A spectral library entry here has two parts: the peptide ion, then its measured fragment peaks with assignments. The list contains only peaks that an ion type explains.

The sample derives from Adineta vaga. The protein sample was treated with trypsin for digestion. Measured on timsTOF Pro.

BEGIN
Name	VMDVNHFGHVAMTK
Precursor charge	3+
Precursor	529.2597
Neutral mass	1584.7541
peak;m/z;I(rel);Ion
1;248.16;7;y2
2;450.24;19;y4
3;514.26;12;y9^2+
4;519.24;8;b9^2+
5;549.31;18;y5
6;620.82;15;y11^2+
7;686.37;21;y6
8;743.39;48;y7
9;890.45;42;y8
10;1027.52;9;y9
11;1123.54;9;y10-18
12;1141.55;7;y10
13;1207.55;12;b11
14;1223.59;14;y11-17
15;1337.63;17;y12-18
16;1355.65;100;y12
17;1468.67;28;y13-18
18;1486.69;98;y13
END
Confidence: 99%